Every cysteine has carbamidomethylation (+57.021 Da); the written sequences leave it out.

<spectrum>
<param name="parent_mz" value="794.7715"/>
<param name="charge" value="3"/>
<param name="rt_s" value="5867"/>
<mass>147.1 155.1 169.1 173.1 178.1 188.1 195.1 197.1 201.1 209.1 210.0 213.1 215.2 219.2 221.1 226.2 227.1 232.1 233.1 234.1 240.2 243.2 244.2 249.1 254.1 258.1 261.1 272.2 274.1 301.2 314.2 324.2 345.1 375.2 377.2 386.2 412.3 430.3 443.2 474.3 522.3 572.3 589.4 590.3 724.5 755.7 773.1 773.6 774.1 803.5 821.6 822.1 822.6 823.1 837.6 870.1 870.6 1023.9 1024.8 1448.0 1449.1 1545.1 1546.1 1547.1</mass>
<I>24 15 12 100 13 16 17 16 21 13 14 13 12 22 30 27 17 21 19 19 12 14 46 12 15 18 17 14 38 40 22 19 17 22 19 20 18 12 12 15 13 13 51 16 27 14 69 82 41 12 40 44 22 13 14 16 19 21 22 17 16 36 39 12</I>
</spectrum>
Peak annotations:
  272.2 y2 +PR
  201.1 y3^2+ +K
  837.6 y7
  1023.9 y8 +W
  1448.0 y12
  1545.1 y13 +P
  773.1 y13^2+
  821.6 y14^2+ +P
  870.1 y15^2+ +P
  232.1 b2 +AC
  474.3 b4 +LE
  1546.1 b14
  724.5 y6 or y12^2+
  1449.1 y12 13C
  1547.1 b14 13C
Assignment: ACLEAVPPPPVLDWLVQPKPR
Confidence: 99%
Molecular formula: C111H176N28O28S
Calculated monoisotopic mass: 2381.2930 Da
Precursor mass error: -0.1 ppm
Explained intensity: 25%
Backbone bonds with an ion: 10 of 20
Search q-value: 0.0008
Observed mass: 2381.293 Da
Peptide ends: one end was not made by the enzyme

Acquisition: The protease here was trypsin. Precursors were fragmented using HCD. Expect fragment mass errors of up to 0.5 m/z.